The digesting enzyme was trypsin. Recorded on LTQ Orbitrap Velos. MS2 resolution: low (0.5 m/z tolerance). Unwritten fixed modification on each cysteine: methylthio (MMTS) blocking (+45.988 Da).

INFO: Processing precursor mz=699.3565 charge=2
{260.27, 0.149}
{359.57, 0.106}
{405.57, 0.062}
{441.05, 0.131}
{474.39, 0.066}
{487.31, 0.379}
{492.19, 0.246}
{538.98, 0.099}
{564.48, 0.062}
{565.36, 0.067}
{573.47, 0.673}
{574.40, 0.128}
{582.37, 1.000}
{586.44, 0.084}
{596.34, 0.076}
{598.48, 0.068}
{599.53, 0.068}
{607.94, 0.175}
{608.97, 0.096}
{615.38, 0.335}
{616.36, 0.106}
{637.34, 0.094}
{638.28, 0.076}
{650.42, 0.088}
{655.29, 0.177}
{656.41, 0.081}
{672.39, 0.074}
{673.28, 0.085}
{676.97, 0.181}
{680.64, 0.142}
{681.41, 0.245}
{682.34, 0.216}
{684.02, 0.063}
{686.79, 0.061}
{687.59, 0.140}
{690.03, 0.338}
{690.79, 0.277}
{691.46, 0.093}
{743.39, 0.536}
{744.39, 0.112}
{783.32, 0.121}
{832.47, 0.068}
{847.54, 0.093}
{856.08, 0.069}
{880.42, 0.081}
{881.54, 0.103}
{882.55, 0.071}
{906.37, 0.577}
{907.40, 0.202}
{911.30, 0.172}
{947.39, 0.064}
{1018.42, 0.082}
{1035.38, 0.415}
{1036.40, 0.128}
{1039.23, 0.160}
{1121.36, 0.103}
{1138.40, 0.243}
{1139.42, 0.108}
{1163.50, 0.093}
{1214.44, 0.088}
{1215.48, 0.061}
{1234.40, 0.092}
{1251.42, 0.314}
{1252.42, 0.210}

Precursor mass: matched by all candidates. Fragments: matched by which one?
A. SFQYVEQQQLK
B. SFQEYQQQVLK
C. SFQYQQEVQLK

Answer: B
Matched ions (b and y): 7 for A, 16 for B and 10 for C.

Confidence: confident, 99%
Peak identities: 260.27 y2, 487.31 y4, 615.38 y5, 743.39 y6, 906.37 y7, 1035.38 y8, 1163.50 y9, 582.37 y9++, 492.19 b4, 655.29 b5, 783.32 b6, 911.30 b7, 1039.23 b8, 1138.40 b9, 1251.42 b10, 598.48 y5-NH3, 1018.42 y8-NH3, 573.47 y9-H2O++, 637.34 b5-H2O, 1121.36 b9-NH3, 1234.40 b10-NH3, 690.03 precursor-H2O++, 616.36 y5 13C, 656.41 b5 13C, 744.39 y6 13C, 907.40 y7 13C, 1036.40 y8 13C, 1139.42 b9 13C, 1252.42 b10 13C